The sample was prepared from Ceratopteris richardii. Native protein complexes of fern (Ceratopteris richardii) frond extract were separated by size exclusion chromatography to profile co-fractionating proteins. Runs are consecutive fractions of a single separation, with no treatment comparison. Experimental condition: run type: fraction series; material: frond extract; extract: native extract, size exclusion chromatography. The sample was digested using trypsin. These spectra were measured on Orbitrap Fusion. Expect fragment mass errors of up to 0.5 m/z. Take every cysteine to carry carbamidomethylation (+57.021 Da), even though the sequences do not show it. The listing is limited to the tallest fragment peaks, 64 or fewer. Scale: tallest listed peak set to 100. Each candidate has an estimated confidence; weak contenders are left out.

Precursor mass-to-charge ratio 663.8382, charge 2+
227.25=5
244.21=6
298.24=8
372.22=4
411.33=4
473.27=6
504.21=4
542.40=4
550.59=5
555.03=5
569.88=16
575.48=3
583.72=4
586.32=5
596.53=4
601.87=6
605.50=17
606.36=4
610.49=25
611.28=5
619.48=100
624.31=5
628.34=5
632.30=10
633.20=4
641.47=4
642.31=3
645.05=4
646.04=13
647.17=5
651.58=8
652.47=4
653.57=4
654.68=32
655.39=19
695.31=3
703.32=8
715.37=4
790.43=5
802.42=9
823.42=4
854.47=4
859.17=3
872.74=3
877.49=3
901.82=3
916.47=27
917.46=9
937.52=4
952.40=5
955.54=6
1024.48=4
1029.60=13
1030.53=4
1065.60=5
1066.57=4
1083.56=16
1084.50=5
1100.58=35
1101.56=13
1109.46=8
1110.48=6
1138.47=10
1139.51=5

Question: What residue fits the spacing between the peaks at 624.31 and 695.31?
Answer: The spacing comes out at 71.00. That corresponds to alanine (A), residue mass 71.04.

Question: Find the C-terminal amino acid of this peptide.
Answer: Alanine, A.

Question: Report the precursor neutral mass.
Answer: 1325.662 Da, found by subtracting 1.00728 from the m/z and multiplying the difference by 2.

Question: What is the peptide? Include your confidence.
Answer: KFVEGAASSFNVA
Posterior probability: 0.99
Other candidates: none in contention

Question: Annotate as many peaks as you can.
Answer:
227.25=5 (none)
244.21=6 (none)
298.24=8 (none)
372.22=4 (none)
411.33=4 (none)
473.27=6 (none)
504.21=4 (b4)
542.40=4 (none)
550.59=5 (none)
555.03=5 (none)
569.88=16 (b11^2)
575.48=3 (none)
583.72=4 (none)
586.32=5 (none)
596.53=4 (none)
601.87=6 (none)
605.50=17 (none)
606.36=4 (none)
610.49=25 (none)
611.28=5 (none)
619.48=100 (b12^2)
624.31=5 (y6)
628.34=5 (none)
632.30=10 (b6)
633.20=4 (b6 M+1)
641.47=4 (none)
642.31=3 (none)
645.05=4 (none)
646.04=13 (none)
647.17=5 (none)
651.58=8 (none)
652.47=4 (none)
653.57=4 (none)
654.68=32 (parent-H2O^2)
655.39=19 (none)
695.31=3 (y7)
703.32=8 (b7)
715.37=4 (none)
790.43=5 (b8)
802.42=9 (none)
823.42=4 (y9)
854.47=4 (none)
859.17=3 (none)
872.74=3 (none)
877.49=3 (b9)
901.82=3 (none)
916.47=27 (none)
917.46=9 (none)
937.52=4 (none)
952.40=5 (y10)
955.54=6 (none)
1024.48=4 (b10)
1029.60=13 (none)
1030.53=4 (none)
1065.60=5 (none)
1066.57=4 (none)
1083.56=16 (none)
1084.50=5 (none)
1100.58=35 (none)
1101.56=13 (none)
1109.46=8 (none)
1110.48=6 (none)
1138.47=10 (b11)
1139.51=5 (b11 M+1)